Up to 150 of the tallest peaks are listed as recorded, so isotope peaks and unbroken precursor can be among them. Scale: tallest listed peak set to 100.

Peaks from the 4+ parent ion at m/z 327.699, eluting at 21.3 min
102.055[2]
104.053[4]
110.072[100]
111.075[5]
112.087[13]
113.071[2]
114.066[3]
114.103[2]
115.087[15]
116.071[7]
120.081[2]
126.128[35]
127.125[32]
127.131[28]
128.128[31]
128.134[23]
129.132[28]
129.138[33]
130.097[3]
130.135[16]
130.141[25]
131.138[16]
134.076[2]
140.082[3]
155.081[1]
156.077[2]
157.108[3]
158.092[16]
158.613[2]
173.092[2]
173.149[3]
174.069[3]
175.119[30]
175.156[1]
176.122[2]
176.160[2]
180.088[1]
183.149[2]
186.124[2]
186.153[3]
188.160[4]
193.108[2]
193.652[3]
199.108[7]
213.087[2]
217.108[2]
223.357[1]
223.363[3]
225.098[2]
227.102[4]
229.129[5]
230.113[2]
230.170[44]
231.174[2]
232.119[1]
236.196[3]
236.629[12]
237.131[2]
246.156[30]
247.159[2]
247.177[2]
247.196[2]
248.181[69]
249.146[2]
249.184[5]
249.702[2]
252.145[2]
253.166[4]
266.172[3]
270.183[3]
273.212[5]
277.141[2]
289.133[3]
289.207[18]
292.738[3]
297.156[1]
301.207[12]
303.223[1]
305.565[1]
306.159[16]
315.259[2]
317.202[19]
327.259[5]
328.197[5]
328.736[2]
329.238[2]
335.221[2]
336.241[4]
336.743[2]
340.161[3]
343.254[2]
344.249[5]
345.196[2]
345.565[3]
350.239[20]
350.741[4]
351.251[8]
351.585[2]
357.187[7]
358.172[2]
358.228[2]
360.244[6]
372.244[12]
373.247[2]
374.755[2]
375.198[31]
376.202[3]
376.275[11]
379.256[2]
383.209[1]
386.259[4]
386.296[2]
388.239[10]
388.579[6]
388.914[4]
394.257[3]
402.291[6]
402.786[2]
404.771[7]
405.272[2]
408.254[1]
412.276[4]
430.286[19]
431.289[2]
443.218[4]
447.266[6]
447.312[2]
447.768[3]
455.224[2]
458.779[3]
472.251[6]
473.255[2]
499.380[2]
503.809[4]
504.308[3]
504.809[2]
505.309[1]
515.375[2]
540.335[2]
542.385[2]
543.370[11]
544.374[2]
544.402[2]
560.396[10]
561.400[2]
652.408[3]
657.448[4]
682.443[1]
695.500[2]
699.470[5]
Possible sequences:
#1 (+229.16)-SLLRHPEAR - high, 99%
PTMs: a TMT 6/10/11-plex tag on the N-terminus; Calculated monoisotopic mass: 1306.7673 Da; Intensity explained: 64%; Taxon: Mus musculus; Order not fixed by the main ion series: none
Identified fragments: y1 +R = 175.119, y2 +A = 246.156, y3 +E = 375.198, y4 +P = 472.251, y4^2+ = 236.629, y6^2+ +RH = 383.209, b1 +(+229.16)-S = 317.202, b2 +L = 430.286, b3 +L = 543.370, b4 +R = 699.470, b4^2+ = 350.239, y1-18 = 157.108, y1-17 = 158.092, y2-17 = 229.129, y3-18 = 357.187, y3-17 = 358.172, y4-17 = 455.224, b2-18 = 412.276, b4-17 = 682.443, b6-17^2+ = 458.779, a1 = 289.207, a2 = 402.291, a3 = 515.375, internal-PE-28 = 199.108, internal-PE = 227.102, Imm-E = 102.055, Imm-H = 110.072, Imm-R-17 = 112.087, cleaved tag = 230.170, reporter = 126.128, reporter = 127.125, reporter = 127.131, reporter = 128.128, reporter = 128.134, reporter = 129.132, reporter = 129.138, reporter = 130.135, reporter = 130.141, reporter = 131.138, Imm-H 13C = 111.075, y1 13C = 176.122, cleaved tag 13C = 231.174, y4^2+ 13C = 237.131, y2 13C = 247.159, b4^2+ 13C = 350.741, y3 13C = 376.202, b2 13C = 431.289, y4 13C = 473.255, b3 13C = 544.374

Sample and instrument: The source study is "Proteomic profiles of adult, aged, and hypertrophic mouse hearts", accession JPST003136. The sample analysed here came from Mus musculus. Conditions of this sample: strain: C57BL/6J; material: heart left ventricle. Digest: trypsin. Instrument: Q Exactive, HCD.